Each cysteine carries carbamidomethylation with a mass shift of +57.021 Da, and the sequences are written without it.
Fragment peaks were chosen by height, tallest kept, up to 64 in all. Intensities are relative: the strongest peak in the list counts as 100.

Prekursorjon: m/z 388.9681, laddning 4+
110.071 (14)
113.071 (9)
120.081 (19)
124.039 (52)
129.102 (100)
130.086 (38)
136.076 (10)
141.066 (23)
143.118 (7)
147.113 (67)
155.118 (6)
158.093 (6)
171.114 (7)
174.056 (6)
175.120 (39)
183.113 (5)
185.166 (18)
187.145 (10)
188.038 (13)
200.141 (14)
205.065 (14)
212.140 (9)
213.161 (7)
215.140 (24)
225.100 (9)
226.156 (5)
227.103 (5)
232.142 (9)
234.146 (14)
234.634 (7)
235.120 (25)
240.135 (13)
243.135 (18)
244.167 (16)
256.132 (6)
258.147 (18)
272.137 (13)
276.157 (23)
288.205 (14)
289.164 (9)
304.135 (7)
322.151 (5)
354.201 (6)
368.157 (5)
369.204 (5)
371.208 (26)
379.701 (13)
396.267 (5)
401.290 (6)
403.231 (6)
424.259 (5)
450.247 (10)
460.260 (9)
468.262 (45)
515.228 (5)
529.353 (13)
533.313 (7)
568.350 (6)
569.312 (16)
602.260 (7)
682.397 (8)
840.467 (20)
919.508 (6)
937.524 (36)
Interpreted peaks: y1 +K (147.113), y2 +S (234.146), y3 +H (371.208), y4 +P (468.262), y4++ (234.634), y5 +T (569.312), y6 +I (682.397), y8 +GT (840.467), y9 +P (937.524), y10++ +K (533.313), b2 +GM(ox) (205.065), b3 +V (304.135), y1-H2O (129.102), y1-NH3 (130.086), y4-H2O (450.247), y5-H2O++ (276.157), y9-H2O (919.508), y9-H2O++ (460.260), b2-CH4SO (141.066), b3-CH4SO (240.135), b5-CH4SO (424.259), int(PGT) (256.132), immonium H (110.071)
Rank 1: GM(ox)VLAKPGTITPHSK
Confidence: 99%
Other candidates: n/a
Elemental formula: C68H117N19O20S
Calculated mass: 1551.8443 Da
Precursor mass error: -0.6 ppm
Intensity explained: 52%
Bond coverage: 11 of 14
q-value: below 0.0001
Order taken from the database: G1-M2, L4-A5, G8-T9

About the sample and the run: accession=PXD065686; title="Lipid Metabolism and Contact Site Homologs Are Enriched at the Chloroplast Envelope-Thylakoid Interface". Sample origin: Lathyrus oleraceus. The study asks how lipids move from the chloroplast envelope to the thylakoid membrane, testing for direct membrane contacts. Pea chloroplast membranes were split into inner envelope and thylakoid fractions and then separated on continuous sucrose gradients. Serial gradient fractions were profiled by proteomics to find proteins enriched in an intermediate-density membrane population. Recorded for this sample: material: chloroplast membrane fraction; extract: sucrose gradient membrane fraction, in-gel tryptic digest. enzyme=trypsin. Instrument = Orbitrap Eclipse.